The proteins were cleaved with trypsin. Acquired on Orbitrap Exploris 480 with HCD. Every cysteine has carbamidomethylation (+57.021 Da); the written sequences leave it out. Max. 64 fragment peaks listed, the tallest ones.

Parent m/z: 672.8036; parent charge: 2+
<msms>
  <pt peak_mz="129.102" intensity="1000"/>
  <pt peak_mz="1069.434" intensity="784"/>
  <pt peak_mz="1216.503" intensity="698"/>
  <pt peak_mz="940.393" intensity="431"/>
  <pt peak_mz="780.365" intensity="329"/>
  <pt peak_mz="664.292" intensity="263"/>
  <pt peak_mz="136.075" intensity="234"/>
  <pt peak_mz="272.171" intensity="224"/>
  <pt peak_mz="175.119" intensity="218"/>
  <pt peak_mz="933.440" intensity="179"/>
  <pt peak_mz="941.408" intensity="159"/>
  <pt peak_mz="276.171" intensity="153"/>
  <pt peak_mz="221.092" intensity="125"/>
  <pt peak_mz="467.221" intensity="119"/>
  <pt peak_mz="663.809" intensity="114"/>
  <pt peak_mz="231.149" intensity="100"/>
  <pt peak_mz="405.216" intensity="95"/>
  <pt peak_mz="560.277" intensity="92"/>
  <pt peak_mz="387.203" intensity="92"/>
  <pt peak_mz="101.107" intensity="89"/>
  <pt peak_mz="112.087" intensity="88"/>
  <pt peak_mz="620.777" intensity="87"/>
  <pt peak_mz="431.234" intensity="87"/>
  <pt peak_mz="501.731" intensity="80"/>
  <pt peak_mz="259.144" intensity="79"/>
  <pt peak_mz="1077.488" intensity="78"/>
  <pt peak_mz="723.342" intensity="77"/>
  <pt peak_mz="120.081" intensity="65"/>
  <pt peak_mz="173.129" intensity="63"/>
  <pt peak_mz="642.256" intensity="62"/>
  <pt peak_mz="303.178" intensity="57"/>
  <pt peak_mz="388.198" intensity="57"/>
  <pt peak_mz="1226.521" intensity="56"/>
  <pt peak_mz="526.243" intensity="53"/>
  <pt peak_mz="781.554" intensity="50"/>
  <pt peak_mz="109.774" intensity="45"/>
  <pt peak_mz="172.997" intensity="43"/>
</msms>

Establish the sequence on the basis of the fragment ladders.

In neutral form, the 2+ precursor at m/z 672.8036 has a mass of 1343.593 Da.

y ladder, starting at 19.018 for water plus a proton, read from the C-terminus:
y1 175.119: +156.101 = R
y? 303.178: +128.059 = possibly Q, or A + G
y? 431.234: +128.056 = Q
y? 560.277: +129.043 = E
y? 723.342: +163.065 = Y
y? 780.365: +57.023 = G
y? 940.393: +160.028 = C(+57.02)
y? 1069.434: +129.041 = E
y? 1216.503: +147.069 = F
The gap from the last y ion to the whole peptide (MH+) is 128.10, which corresponds to K

The b series goes from the N-terminus, and its starting value is a proton (1.007):
b2 276.171: +275.164 = possibly F + K
b3 405.216: +129.045 = E

The steps fix KFECGYEQ[128.059 Da]R, where a mass stands for residues that they leave open.

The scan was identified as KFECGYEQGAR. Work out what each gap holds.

128.059 Da is GA, whose residues add up to 128.059.
Total: 1343.593 Da calculated, 1343.593 Da from the precursor.

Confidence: 99%
Assigned peaks: 175.119 -> y1 | 303.178 -> y3 | 431.234 -> y4 | 560.277 -> y5 | 723.342 -> y6 | 780.365 -> y7 | 940.393 -> y8 | 1069.434 -> y9 | 1216.503 -> y10 | 276.171 -> b2 | 405.216 -> b3 | 259.144 -> b2-NH3 | 387.203 -> b3-H2O | 101.107 -> a1 | 664.292 -> precursor-NH3 2+ | 221.092 -> int GY | 112.087 -> immonium R-NH3 | 120.081 -> immonium F | 136.075 -> immonium Y